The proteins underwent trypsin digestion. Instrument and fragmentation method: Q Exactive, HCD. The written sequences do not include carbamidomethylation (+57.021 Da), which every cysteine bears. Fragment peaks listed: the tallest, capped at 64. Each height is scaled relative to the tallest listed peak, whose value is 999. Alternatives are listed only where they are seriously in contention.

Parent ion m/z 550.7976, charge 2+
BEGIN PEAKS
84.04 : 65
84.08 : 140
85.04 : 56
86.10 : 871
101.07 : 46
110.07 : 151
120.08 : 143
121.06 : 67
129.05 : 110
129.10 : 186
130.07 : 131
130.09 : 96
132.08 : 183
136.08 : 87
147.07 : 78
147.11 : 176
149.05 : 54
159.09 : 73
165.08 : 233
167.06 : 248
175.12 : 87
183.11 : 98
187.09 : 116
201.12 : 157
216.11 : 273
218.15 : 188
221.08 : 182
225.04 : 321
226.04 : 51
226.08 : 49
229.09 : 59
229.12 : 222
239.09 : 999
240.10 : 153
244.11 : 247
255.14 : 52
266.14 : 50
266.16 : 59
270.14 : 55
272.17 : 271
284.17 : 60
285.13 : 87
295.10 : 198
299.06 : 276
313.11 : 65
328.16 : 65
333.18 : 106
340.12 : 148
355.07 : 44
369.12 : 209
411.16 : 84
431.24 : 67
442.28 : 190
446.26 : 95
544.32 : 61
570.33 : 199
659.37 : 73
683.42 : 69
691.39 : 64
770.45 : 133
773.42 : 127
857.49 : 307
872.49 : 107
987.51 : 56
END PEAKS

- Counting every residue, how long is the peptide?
  10 residues long.

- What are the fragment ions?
  147.11 = y1, 218.15 = y2, 333.18 = y3, 446.26 = y4, 659.37 = y6, 773.42 = y7, 872.49 = y8, 987.51 = y9, 229.12 = b2, 129.10 = y1-H2O, 130.09 = y1-NH3, 201.12 = a2, 328.16 = internal VNN, 84.08 = Imm-K-NH3, 86.10 = Imm-L/I

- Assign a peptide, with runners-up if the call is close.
  #1 LDVNNVLDAK - highly likely, 90%
Likely also present: GWSSLQGIPR/2 at m/z 550.80, with 175.12 = y1, 244.11 = b2, 272.17 = y2, 442.28 = y4, 570.33 = y5, 683.42 = y6, 770.45 = y7, 857.49 = y8